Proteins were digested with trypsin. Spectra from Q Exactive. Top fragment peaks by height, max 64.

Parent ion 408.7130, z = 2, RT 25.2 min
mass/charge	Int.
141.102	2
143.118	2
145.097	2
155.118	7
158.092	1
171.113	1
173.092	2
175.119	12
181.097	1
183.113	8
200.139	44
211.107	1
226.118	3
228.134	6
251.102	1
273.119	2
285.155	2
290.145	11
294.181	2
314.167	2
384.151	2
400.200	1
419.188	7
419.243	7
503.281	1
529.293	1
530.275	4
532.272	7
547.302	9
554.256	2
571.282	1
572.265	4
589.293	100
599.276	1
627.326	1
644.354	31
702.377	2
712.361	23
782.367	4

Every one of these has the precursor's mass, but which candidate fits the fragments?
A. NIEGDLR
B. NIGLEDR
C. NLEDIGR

NIGLEDR, choice B. The matched b and y ions number 4 for A, 8 for B and 4 for C.

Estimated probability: 0.99
Assignments:
- int(IG-CO), 143.118
- y1-NH3+, 158.092
- int(IG), 171.113
- y1+, 175.119
- a2+, 200.139
- b2-NH3+, 211.107
- b2+, 228.134
- y2-NH3+, 273.119
- b3+, 285.155
- y2+, 290.145
- precursor-NH3++, 400.200
- y3+, 419.188
- y4+, 532.272
- y5-H2O+, 571.282
- y5-NH3+, 572.265
- y5+, 589.293
- y6+, 702.377